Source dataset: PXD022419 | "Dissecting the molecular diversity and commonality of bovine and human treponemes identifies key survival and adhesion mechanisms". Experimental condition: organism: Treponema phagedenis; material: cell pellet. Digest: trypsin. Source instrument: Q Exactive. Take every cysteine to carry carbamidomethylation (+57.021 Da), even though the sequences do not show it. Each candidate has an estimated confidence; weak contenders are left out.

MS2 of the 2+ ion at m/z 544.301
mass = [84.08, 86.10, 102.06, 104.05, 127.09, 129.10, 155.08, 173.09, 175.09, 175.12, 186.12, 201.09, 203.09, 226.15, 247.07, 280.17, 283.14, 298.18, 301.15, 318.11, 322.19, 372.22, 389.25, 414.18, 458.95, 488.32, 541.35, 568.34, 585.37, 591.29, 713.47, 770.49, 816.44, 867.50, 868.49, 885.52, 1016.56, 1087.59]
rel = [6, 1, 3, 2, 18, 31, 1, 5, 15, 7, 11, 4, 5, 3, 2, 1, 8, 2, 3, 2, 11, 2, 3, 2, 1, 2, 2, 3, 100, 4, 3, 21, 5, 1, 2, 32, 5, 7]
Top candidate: AMDGKPVTIR (0.99)
PTMs: none | Calculated monoisotopic mass: 1086.5856 Da | Explained intensity: 72% | Precursor neutral mass: 1086.587 Da | Residues whose order the peaks leave open: T8-I9
Matched peaks: Imm-K-NH3 at 84.08, Imm-L/I at 86.10, Imm-M at 104.05, a2 at 175.09, y1 at 175.12, int(GK) at 186.12, b2 at 203.09, int(KP) at 226.15, int(MD) at 247.07, int(PVT-H2O) at 280.17, int(PVT) at 298.18, int(DGK) at 301.15, b3 at 318.11, y3-NH3 at 372.22, y3 at 389.25, y4 at 488.32, y5-NH3 at 568.34, y5 at 585.37, y6 at 713.47, y7 at 770.49, y8-H2O at 867.50, y8-NH3 at 868.49, y8 at 885.52, y9 at 1016.56, precursor at 1087.59